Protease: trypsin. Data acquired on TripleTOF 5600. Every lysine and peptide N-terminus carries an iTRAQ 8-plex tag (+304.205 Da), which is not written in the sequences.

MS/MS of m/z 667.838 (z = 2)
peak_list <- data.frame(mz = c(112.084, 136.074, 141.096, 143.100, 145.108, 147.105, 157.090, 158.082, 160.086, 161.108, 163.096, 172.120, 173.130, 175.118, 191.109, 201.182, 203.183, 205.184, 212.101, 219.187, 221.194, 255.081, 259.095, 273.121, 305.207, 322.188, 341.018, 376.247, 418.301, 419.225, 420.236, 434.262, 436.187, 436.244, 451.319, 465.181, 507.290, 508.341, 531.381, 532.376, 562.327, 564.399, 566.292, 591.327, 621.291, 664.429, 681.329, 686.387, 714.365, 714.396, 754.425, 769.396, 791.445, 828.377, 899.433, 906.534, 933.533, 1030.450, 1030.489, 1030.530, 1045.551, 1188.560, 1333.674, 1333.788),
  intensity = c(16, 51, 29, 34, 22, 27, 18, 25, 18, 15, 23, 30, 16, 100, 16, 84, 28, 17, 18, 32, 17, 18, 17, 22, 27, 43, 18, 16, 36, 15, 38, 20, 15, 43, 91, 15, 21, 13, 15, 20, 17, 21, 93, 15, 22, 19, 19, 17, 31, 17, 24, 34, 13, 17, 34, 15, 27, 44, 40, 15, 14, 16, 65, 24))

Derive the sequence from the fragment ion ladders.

Precursor: m/z 667.838; charge: 2+; neutral mass: 1333.661 Da.

From the C-terminus, the y series, with water plus one proton (19.018) as its origin:
y1 175.118: +156.100 = R
y? 566.292: +391.174 = an unassigned stretch
y? 681.329: +115.037 = D
y? 899.433: +218.104 = a gap that may be A + F (this step gives no order)
Spacing between the final y ion and MH+: 435.24 = M with the terminal +304.21

b-ion ladder, read starting at the N-terminus, from a single proton (1.007):
b2 507.290: +506.283 = a gap that may be A + M, or C + V, or D + S, or T + T, after taking off the terminal +304.21 (this step gives no order)
b4 769.396: +262.106 = a gap that may be D + F (this step gives no order)
b6 1045.551: +276.155 = a gap that may be L/I + Y (this step gives no order)
(MH+ - H2O) less the final b ion: 271.11 = an unassigned stretch

The complement of y 899.433 lies 71.05 from b 507.290: A
The complement of y 681.329 lies 147.06 from b 507.290: F
The complement of y 175.118 lies 115.01 from b 1045.551: D

Partial sequence: MAFD[gap 276.155]DR.

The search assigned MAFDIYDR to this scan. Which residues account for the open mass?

The gap of 276.155 is IY, calculated 276.147.
The peptide's calculated mass is 1333.664 Da.

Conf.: 99%
Ions assigned: 175.118 [y1], 566.292 [y4], 681.329 [y5], 828.377 [y6], 899.433 [y7], 507.290 [b2], 769.396 [b4], 1045.551 [b6], 273.121 [y2-NH3], 436.187 [y3-NH3], 136.074 [Imm-Y]